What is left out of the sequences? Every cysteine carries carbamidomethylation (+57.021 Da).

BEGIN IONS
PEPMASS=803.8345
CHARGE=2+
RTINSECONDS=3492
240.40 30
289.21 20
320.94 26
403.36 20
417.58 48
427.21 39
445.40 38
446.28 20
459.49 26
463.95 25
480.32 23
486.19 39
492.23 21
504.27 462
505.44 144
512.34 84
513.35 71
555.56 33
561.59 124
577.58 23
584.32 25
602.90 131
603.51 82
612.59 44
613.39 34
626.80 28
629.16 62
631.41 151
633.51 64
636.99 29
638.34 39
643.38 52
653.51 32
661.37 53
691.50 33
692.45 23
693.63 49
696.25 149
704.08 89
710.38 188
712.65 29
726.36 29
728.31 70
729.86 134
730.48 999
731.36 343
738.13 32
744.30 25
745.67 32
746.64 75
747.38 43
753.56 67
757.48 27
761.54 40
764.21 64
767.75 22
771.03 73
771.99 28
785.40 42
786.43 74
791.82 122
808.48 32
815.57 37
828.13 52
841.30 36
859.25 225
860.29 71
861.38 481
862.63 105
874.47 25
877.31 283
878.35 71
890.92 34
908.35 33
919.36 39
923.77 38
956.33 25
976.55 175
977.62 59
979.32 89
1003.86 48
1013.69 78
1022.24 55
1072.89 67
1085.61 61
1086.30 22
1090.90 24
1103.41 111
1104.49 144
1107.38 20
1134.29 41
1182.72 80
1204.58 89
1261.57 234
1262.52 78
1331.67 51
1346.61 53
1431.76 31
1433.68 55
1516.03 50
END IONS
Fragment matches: 504.27: y4 | 730.48: y6 +PE | 861.38: y7 +M | 976.55: y8 +D | 1204.58: y10 +PM | 602.90: y10(2+) | 1261.57: y11 +G | 696.25: y12(2+) +E | 877.31: b8 | 1103.41: b10 +PE | 1331.67: b12 +PM | 728.31: b7-H2O | 859.25: b8-H2O | 956.33: b9-H2O | 631.41: b6 or y11(2+) | 505.44: y4 iso1 | 731.36: y6 iso1 | 860.29: b8-H2O iso1 | 878.35: b8 iso1 | 977.62: y8 iso1 | 1262.52: y11 iso1
Candidates, best first:
  TDEGPMDMPEPMTR (confidence 99%)
PTMs: none
Calculated mass: 1605.6473 Da
Precursor error: +4.4 ppm
Intensity explained: 53%
Residues the ladder does not order: T1-D2, P5-M6, P9-E10, P11-M12, T13-R14

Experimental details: Bacteroids purified from nodules, proteins acetone-precipitated, reduced, alkylated, digested with trypsin/Lys-C, spiked with Hi3 Phos B standard; nanoACQUITY UPLC 100 min gradient, LTQ-Orbitrap. Digest: trypsin. Acquisition details: instrument LTQ Orbitrap, fragmentation CID. Expect fragment mass errors of up to 0.5 m/z.